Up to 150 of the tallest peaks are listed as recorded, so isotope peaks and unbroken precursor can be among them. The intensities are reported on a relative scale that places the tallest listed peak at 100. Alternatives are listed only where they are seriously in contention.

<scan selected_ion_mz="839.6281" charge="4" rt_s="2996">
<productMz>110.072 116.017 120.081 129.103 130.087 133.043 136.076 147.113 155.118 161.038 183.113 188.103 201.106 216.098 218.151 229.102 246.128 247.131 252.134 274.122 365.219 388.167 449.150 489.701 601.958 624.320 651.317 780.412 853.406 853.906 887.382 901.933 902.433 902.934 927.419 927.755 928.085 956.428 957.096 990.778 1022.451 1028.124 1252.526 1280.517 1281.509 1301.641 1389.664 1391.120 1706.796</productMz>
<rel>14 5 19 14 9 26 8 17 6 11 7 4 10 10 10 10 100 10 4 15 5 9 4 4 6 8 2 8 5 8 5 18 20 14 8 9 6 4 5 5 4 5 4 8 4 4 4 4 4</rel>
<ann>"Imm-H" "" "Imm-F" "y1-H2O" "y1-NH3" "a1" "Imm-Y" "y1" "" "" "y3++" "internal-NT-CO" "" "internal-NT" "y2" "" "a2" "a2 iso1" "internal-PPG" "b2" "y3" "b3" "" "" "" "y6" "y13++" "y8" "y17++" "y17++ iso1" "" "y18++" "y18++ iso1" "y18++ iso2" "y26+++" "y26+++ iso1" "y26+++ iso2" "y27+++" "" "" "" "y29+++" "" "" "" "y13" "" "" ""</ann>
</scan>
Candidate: C[Carbamidomethyl]INTSPGFRC[Carbamidomethyl]EAC[Carbamidomethyl]PPGYSGPTHEGVGMAFAK
P(correct): 0.90
Modified residues: carbamidomethylation on C1, carbamidomethylation on C10 and carbamidomethylation on C13 | Elemental formula: C143H215N41O45S4 | Monoisotopic mass: 3354.4679 Da | Bonds covered: 12 of 30 | From protein: Cartilage oligomeric matrix protein (COMP, F6U3D3) | Species: Equus caballus | Measured neutral mass: 3354.483 Da | Order not fixed by the main ion series: C1-I2, P6-C13, P15-S18, G19-E23, G24-V25, G26-A28

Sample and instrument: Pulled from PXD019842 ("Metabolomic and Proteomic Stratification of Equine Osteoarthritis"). In terms of species, the sample is from Equus caballus. Conditions of this sample: material: synovial fluid; extract: ProteoMiner depleted. The sample was digested using trypsin. Measurements were performed with Q Exactive as the instrument.